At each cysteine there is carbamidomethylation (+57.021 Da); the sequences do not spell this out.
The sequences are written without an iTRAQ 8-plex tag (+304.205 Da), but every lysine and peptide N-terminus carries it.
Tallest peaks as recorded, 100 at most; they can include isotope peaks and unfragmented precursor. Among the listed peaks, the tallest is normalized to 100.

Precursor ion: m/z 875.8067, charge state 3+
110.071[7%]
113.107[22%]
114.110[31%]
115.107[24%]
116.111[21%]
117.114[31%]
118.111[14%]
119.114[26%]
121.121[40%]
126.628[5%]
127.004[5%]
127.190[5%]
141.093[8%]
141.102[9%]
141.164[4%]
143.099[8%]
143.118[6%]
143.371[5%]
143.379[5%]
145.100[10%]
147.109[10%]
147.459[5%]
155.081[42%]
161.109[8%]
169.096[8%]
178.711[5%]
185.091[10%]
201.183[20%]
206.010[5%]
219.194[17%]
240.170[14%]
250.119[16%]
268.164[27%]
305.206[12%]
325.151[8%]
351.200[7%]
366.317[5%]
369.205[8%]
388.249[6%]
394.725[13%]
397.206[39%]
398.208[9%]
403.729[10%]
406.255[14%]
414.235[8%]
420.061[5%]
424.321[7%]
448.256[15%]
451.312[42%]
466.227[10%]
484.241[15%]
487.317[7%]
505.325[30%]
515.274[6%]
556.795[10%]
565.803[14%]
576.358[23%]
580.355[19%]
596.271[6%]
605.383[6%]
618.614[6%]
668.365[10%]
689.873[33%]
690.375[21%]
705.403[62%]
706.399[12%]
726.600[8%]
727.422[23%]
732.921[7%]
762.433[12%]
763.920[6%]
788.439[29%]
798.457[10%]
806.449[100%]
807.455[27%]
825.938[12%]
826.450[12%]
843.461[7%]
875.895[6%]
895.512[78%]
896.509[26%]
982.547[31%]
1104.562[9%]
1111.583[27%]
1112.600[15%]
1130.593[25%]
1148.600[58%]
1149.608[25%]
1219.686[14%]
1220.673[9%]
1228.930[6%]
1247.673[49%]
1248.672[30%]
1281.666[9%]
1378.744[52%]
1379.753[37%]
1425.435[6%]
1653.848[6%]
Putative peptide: TVAETPSTGVPGIESPAFEK [99%]
Molecular formula: C103[13C]14H189N27[15N]2O38
Theoretical neutral mass: 2624.4159 Da
Bond coverage: 14 of 19
Source protein: Uncharacterized protein (PHATRDRAFT_50191, B7GD91)
Residues: 91-110
Organism: Phaeodactylum tricornutum
Measured neutral mass: 2624.398 Da
Residues the ladder does not order: P6-G9, P11-I13
Identified fragments: 113.107 reporter ion | 114.110 reporter ion | 115.107 reporter ion | 116.111 reporter ion | 117.114 reporter ion | 118.111 reporter ion | 119.114 reporter ion | 121.121 reporter ion | 141.102 int PA-CO | 155.081 int PG | 169.096 int PA | 185.091 int PS | 268.164 int PGI | 397.206 int PGIE | 398.208 int PGIE isotope | 406.255 b1 | 448.256 y5++ | 451.312 y1 | 487.317 b2-H2O | 505.325 b2 | 576.358 b3 | 580.355 y2 | 689.873 y10++ | 690.375 y10++ isotope | 705.403 b4 | 727.422 y3 | 788.439 b5-H2O | 798.457 y4 | 806.449 b5 | 807.455 b5 isotope | 895.512 y5 | 896.509 y5 isotope | 982.547 y6 | 1111.583 y7 | 1130.593 b9-H2O | 1148.600 b9 | 1149.608 b9 isotope | 1247.673 b10 | 1248.672 b10 isotope | 1378.744 y10 | 1379.753 y10 isotope

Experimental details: Organism of origin: Phaeodactylum tricornutum. Sample conditions: material: cells. The enzyme used for digestion was trypsin. MS used: LTQ Orbitrap Velos.